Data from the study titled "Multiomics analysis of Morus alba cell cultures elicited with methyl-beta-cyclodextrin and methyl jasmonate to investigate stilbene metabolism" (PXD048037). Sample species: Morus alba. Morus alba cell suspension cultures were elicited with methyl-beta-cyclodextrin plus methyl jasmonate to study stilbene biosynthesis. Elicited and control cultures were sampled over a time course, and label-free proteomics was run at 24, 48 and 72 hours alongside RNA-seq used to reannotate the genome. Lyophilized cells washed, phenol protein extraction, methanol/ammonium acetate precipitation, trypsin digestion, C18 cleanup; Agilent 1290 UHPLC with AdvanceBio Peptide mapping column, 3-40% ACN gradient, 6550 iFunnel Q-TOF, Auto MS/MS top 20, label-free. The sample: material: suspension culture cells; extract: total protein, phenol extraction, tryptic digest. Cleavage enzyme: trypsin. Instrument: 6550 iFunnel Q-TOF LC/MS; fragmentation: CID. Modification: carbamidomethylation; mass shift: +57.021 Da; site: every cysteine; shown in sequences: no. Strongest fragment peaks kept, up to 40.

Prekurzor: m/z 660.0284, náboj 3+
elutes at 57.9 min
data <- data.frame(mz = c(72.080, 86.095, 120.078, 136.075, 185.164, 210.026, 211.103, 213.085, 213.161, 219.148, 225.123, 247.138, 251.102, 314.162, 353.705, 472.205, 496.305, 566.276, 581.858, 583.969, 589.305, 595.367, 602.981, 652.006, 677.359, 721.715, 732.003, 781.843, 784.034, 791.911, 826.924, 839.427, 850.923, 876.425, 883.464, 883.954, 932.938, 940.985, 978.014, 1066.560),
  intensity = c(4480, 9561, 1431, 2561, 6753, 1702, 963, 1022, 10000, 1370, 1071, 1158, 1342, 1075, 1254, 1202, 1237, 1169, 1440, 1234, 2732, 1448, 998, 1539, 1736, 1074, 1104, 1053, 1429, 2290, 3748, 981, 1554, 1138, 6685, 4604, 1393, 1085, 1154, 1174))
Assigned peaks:
mz,ion
496.305,y4+
595.367,y5+ +V
839.427,y7+ +DE
1066.560,y9+ +VQ
677.359,y12++ +TSV
826.924,y15++ +ANN
883.464,y16++ +I
213.161,b2+ +VL
353.705,y6-H2O++
185.164,a2+
472.205,int. VQDE
72.080,V immonium
86.095,L/I immonium
Top candidate: VLIANNTSVVQDEVLAHR
Conf.: 0.90
Elemental formula: C85H144N26O28
Calculated monoisotopic mass: 1977.0643 Da
Mass error: -0.5 ppm
Intensity explained: 55%
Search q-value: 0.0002
From protein: DNA-directed RNA polymerases I and III subunit RPAC1 (L484_023715, W9QYH6)
Residues: 148-165
Residues the ladder does not order: V1-L2, A4-N6, T7-V9, V10-Q11, D12-E13, L15-R18